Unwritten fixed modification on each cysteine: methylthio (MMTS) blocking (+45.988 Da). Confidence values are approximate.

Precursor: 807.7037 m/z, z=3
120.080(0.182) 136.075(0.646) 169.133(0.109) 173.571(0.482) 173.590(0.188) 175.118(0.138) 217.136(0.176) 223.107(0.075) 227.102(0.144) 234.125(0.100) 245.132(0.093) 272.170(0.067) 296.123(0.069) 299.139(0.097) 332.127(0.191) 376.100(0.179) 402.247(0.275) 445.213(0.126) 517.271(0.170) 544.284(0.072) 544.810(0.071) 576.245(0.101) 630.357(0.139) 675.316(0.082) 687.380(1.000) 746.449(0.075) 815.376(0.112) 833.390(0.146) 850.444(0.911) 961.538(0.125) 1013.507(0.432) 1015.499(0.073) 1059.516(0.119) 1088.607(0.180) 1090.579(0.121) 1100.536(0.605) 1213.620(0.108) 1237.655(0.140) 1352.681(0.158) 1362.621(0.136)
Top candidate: IMEAMVASPECLSYYGLDNIR
Probability correct: 0.99
Modified residues: only the fixed ones
Mass error: +0.3 ppm
Share of listed intensity explained: 70%
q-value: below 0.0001
Observed mass: 2420.089 Da
Annotation: [(136.08, "imm(Y)"), (175.12, "y1"), (217.14, "a2"), (227.10, "int(PE)"), (245.13, "b2"), (332.13, "int(MEA)"), (376.10, "int(PEC)"), (402.25, "y3"), (445.21, "b4"), (517.27, "y4"), (576.25, "b5"), (630.36, "y5"), (675.32, "b6"), (687.38, "y6"), (815.38, "b8-H2O"), (833.39, "b8"), (850.44, "y7"), (1013.51, "y8"), (1100.54, "y9"), (1213.62, "y10"), (1362.62, "y11")]

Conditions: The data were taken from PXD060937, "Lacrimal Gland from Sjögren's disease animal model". The sample comes from Mus musculus. The sample: material: lacrimal gland; strain: NOR/LtJ (NOD-derived); health: Sjögren's disease model (dry eye); time: 38 weeks of age; extract: urea lysate, S-Trap tryptic digest. Protease: trypsin. Instrument: Orbitrap Fusion ETD; fragmentation: HCD.